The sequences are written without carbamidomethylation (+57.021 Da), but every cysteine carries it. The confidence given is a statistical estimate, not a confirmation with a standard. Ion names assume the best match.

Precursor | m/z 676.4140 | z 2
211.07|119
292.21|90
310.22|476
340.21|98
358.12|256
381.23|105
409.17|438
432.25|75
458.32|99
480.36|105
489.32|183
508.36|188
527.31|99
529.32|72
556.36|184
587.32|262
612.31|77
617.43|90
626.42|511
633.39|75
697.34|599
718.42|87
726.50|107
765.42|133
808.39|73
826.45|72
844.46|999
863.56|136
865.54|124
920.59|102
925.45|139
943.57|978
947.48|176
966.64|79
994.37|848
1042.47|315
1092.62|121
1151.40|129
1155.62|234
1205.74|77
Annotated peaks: [(432.25, "y4"), (489.32, "y5"), (626.42, "y6"), (697.34, "y7"), (844.46, "y8"), (943.57, "y9"), (1042.47, "y10"), (1155.62, "y11"), (310.22, "b3"), (409.17, "b4"), (508.36, "b5"), (726.50, "b7"), (863.56, "b8"), (920.59, "b9"), (1092.62, "b11"), (1205.74, "b12"), (340.21, "y7-H2O²⁺"), (826.45, "y8-H2O"), (925.45, "y9-H2O"), (292.21, "b3-H2O"), (381.23, "a4"), (480.36, "a5")]
Ranked matches:
- VPLVVFAHGTALK	very high
Modifications: none
Error: +8.2 ppm
Matched intensity: 67%
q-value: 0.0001
Protein match: Glycosyl transferases group 1 family protein (CGC20_36695, A0A0R6YAV9)
Protein positions: 149-161
Organism: Leishmania donovani

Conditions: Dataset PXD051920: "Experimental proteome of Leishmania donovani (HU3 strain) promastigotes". Origin (species): Leishmania donovani. Recorded for this sample: strain: HU3; material: promastigote cells; time: mid-logarithmic growth phase; medium: RPMI with 10% fetal bovine serum and hemin. The sample was digested using trypsin. The mass spectrometer used for acquisition was LTQ Orbitrap Velos. Expect fragment mass errors of up to 0.5 m/z.